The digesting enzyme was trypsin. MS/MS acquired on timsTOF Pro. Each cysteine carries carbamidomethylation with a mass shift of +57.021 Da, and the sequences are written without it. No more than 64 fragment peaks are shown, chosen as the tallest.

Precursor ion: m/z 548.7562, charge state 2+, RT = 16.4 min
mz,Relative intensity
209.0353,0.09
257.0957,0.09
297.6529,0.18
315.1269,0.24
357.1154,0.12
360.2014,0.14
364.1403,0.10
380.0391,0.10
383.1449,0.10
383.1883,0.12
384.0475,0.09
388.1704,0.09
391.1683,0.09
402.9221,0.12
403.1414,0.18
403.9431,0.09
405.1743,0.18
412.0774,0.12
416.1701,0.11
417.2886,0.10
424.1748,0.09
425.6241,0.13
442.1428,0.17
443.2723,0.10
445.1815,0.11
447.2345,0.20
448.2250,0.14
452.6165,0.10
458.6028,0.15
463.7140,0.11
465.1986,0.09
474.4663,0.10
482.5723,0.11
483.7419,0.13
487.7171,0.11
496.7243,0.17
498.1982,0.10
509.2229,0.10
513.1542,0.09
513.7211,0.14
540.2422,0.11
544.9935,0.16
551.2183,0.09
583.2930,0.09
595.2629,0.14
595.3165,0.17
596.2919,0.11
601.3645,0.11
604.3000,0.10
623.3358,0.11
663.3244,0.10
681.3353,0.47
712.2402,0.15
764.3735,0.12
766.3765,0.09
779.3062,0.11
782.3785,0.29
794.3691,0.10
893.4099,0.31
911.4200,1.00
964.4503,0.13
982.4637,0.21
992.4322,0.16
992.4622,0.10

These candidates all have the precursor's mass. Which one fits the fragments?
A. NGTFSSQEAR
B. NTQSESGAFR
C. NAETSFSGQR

NAETSFSGQR, labeled C. b and y ions matched in the spectrum: 1 for A, 1 for B and 9 for C.

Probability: 0.99
Ions assigned: 297.6529 -> y5^2+, 315.1269 -> b3, 360.2014 -> y3, 416.1701 -> b4, 447.2345 -> y4, 465.1986 -> int(ETSF), 540.2422 -> precursor-NH3^2+, 663.3244 -> y6-H2O, 681.3353 -> y6, 764.3735 -> y7-H2O, 782.3785 -> y7, 893.4099 -> y8-H2O, 911.4200 -> y8, 964.4503 -> y9-H2O, 982.4637 -> y9